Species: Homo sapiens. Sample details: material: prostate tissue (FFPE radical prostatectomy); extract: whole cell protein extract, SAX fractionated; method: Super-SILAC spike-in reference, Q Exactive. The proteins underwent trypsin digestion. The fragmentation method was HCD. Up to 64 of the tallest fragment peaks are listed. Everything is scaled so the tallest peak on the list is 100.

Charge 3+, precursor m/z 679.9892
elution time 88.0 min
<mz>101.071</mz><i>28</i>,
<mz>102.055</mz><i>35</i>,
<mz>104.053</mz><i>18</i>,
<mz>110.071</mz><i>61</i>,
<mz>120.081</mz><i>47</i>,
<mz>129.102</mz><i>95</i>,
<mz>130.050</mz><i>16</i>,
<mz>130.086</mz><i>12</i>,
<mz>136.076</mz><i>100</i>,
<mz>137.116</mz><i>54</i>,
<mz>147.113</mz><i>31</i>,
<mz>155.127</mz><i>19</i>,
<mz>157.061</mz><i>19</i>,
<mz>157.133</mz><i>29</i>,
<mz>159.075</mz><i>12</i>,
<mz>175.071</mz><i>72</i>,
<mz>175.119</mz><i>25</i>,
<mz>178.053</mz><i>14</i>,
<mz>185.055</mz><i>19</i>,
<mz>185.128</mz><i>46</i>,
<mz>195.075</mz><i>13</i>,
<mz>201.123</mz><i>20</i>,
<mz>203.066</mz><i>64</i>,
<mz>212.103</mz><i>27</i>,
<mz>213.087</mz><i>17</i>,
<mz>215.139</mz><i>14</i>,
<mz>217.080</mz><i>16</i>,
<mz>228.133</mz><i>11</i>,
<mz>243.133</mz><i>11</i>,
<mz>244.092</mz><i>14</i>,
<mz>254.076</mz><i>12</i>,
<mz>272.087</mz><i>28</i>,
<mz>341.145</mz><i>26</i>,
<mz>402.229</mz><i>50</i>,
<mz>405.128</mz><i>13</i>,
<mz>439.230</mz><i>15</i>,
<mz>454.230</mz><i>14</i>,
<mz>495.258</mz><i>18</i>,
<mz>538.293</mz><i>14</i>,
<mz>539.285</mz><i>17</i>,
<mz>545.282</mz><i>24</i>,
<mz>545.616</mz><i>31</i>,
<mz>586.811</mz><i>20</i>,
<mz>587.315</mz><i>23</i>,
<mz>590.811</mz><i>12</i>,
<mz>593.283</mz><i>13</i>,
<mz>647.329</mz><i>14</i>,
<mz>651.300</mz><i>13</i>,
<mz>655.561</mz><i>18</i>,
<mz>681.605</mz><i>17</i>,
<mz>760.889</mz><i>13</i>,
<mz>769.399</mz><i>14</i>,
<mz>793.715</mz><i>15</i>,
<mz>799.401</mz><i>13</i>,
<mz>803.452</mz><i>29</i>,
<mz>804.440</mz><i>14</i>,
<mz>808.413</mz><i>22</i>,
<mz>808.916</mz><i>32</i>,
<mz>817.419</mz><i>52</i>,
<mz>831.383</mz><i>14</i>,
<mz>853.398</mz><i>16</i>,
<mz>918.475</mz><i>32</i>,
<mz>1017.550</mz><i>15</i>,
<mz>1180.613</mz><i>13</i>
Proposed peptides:
  DSSDPNELYVN[+0.9840]HKVYTR | confident, 99%
Elemental formula: C88H132N24O32 | Error: +0.9 ppm | Explained intensity: 50% | Cleavages seen: 9 of 16 | Residues whose order the peaks leave open: D1-S2, S3-D4, P5-L8, H12-K13, Y15-T16
Peaks accounted for: 136.076 (Y immonium); 175.071 (a2); 203.066 (b2); 110.071 (H immonium); 817.419 (y13++); 402.229 (y6++); 102.055 (E immonium); 918.475 (y7); 808.916 (y13-NH3++); 803.452 (y6); 272.087 (b3-H2O); 212.103 (PN internal); 341.145 (PNE internal); 175.119 (y1); 808.413 (y13-H2O++); 185.055 (b2-H2O); 213.087 (DP internal); 1017.550 (y8); 439.230 (y3); 538.293 (y4); 215.139 (EL-CO internal); 244.092 (NE internal); 454.230 (PNEL internal); 405.128 (b4); 1180.613 (y9); 590.811 (y9++); 243.133 (EL internal)